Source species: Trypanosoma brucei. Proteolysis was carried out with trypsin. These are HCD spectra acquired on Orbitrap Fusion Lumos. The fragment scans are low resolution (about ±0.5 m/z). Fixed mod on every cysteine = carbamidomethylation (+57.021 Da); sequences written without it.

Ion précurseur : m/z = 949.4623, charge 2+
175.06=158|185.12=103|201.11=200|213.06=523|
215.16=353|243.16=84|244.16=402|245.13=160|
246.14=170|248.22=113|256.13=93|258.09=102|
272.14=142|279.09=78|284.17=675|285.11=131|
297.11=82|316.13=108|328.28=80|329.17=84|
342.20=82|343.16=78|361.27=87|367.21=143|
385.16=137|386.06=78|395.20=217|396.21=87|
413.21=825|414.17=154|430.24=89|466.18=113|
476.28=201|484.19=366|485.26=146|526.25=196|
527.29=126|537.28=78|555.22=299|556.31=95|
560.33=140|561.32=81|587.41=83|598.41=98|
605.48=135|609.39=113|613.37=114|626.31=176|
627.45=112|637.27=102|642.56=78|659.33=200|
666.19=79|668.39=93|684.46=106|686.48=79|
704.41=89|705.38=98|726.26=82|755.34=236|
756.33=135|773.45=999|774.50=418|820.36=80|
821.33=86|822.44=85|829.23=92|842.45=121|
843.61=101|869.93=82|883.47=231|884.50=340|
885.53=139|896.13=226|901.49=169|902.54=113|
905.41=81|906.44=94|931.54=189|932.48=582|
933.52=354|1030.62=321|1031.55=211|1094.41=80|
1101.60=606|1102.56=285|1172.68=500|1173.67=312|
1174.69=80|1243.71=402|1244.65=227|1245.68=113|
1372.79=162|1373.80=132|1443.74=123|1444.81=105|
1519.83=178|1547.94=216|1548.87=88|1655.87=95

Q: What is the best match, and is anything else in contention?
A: EIPDAEAAAEQPAEDLTK (prob. 99%)

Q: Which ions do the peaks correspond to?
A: 215.16 a2; 243.16 b2; 248.22 y2; 361.27 y3; 476.28 y4; 526.25 b5; 605.48 y5; 637.27 b6-H2O; 773.45 y7; 774.50 y7 isotope; 901.49 y8; 902.54 y8 isotope; 1030.62 y9; 1031.55 y9 isotope; 1101.60 y10; 1102.56 y10 isotope; 1172.68 y11; 1173.67 y11 isotope; 1243.71 y12; 1244.65 y12 isotope; 1372.79 y13; 1373.80 y13 isotope; 1443.74 y14; 1444.81 y14 isotope; 1519.83 b15-H2O; 1655.87 y16

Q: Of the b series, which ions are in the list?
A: b2 and b5.

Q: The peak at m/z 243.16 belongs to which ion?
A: Ion: b2. m/z: 243.16. Corresponds to the first 2 residues (EI), charge 1+.